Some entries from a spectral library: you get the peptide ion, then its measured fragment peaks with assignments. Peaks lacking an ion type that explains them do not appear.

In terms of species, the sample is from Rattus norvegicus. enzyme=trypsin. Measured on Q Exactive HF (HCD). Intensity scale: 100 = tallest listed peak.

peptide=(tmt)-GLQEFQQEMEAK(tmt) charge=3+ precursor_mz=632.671
101.07 | 22% <immonium Q> / 102.06 | 17% <immonium E> / 104.05 | 15% <immonium M> / 120.08 | 73% <immonium F> / 230.17 | 100% <tag ion>
240.10 | 11% <internal-QE-H2O> / 258.11 | 15% <internal-QE> / 276.13 | 12% <internal-FQ> / 376.28 | 99% <y1> / 400.28 | 12% <b2>
447.31 | 65% <y2> / 528.34 | 33% <b3> / 576.36 | 45% <y3> / 629.38 | 11% <a4> / 657.38 | 79% <b4>
707.40 | 39% <y4> / 776.45 | 10% <a5> / 804.45 | 42% <b5> / 836.44 | 20% <y5> / 932.51 | 24% <b6>
964.50 | 10% <y6>
Conf.: 98%

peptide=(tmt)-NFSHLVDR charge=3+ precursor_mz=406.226
110.07 | 100% <immonium H> / 112.09 | 15% <immonium R-NH3> / 120.08 | 33% <immonium F> / 158.09 | 19% <y1-NH3> / 175.12 | 74% <y1>
230.17 | 25% <tag ion> / 344.21 | 16% <b1> / 389.21 | 26% <y3> / 491.28 | 24% <b2> / 502.30 | 34% <y4>
560.30 | 11% <b3-H2O> / 578.31 | 35% <b3>
Conf.: 99%

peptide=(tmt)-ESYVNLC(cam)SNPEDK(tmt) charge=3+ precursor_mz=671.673
133.04 | 36% <immonium C(cam)> / 230.17 | 53% <tag ion> / 359.20 | 34% <y4++> / 376.28 | 52% <y1> / 487.23 | 20% <internal-VNLC(cam)>
491.30 | 38% <y2> / 602.33 | 14% <y3-H2O> / 609.31 | 44% <b3> / 620.35 | 29% <y3> / 708.38 | 44% <b4>
717.40 | 100% <y4> / 822.42 | 97% <b5> / 831.45 | 11% <y5> / 918.47 | 14% <y6> / 935.50 | 47% <b6>
Conf.: 98%

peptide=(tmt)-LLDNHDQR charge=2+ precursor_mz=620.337
110.07 | 19% <immonium H> / 175.12 | 27% <y1> / 230.17 | 54% <tag ion> / 303.18 | 100% <y2> / 343.25 | 11% <b1>
469.25 | 8% <b6++> / 571.37 | 29% <b3> / 611.33 | 11% <parent-H2O++> / 611.82 | 12% <parent-NH3++> / 669.31 | 18% <y5>
897.42 | 10% <y7> / 937.50 | 43% <b6> / 1065.55 | 19% <b7>
Conf.: 98%

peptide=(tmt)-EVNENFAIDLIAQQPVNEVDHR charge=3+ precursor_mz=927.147
101.07 | 8% <immonium Q> / 120.08 | 37% <immonium F> / 175.12 | 13% <y1> / 200.10 | 9% <internal-AQ> / 229.12 | 10% <internal-ID>
257.12 | 6% <internal-QQ> / 300.16 | 19% <internal-AID> / 312.18 | 88% <y2> / 342.20 | 8% <internal-IDL> / 427.21 | 6% <y3>
447.22 | 8% <internal-FAID> / 538.76 | 8% <y9-NH3++> / 572.33 | 7% <b3> / 655.32 | 6% <y5> / 701.37 | 13% <b4>
769.36 | 11% <y6> / 815.41 | 45% <b5> / 962.48 | 30% <b6> / 965.48 | 100% <y8> / 1033.52 | 45% <b7>
1076.52 | 12% <y9-NH3> / 1093.54 | 19% <y9> / 1146.60 | 14% <b8> / 1204.58 | 9% <y10-NH3> / 1221.60 | 19% <y10>
1261.63 | 44% <b9> / 1292.64 | 37% <y11> / 1374.71 | 21% <b10> / 1405.72 | 9% <y12> / 1487.80 | 10% <b11>
Conf.: 99%

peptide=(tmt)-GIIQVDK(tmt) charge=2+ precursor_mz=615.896
230.17 | 100% <tag ion> / 376.28 | 71% <y1> / 400.27 | 16% <b2> / 491.29 | 15% <y2> / 513.35 | 13% <b3>
590.37 | 9% <y3> / 641.41 | 12% <b4> / 718.43 | 11% <y4> / 855.51 | 14% <b6>
Conf.: 90%
Not ruled out: (tmt)-GILQVDK(tmt) (5%)